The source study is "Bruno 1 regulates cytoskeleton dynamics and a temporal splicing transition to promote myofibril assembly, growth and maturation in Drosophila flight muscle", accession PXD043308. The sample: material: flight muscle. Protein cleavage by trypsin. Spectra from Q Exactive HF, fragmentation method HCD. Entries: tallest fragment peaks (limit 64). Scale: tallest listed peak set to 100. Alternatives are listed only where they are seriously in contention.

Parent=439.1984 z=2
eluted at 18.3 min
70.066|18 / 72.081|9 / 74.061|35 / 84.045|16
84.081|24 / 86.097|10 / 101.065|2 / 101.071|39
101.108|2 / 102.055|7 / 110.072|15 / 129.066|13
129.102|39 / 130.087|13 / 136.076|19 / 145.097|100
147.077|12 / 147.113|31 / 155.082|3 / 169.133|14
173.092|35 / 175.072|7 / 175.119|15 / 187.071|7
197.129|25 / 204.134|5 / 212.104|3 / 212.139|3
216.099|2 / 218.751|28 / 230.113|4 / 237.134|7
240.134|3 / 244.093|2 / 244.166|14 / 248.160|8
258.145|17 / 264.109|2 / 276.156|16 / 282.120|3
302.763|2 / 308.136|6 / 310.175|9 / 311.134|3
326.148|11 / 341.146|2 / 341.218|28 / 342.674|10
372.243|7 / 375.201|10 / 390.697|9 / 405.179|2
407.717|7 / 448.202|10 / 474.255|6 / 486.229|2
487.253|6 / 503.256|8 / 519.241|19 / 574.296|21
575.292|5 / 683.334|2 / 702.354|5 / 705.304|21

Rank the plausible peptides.
TAGEAGDEK
Posterior probability: 0.99

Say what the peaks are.
* 74.061 = a1
* 84.045 = immonium E-H2O
* 84.081 = immonium K-NH3
* 101.108 = immonium K
* 102.055 = immonium E
* 129.102 = y1-H2O
* 130.087 = y1-NH3
* 145.097 = a2
* 147.113 = y1
* 155.082 = b2-H2O
* 173.092 = b2
* 212.104 = b3-H2O
* 230.113 = b3
* 244.093 = int AGD
* 258.145 = y2-H2O
* 276.156 = y2
* 341.146 = b4-H2O
* 448.202 = y4
* 519.241 = y5
* 705.304 = y7

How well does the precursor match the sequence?
The calculated m/z comes out at 439.1985, for an error of -0.3 ppm.

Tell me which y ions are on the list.
y1, y2, y4, y5 and y7.

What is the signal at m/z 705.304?
The m/z 705.304 peak is y7, meaning the last 7 residues (GEAGDEK), charge 1+.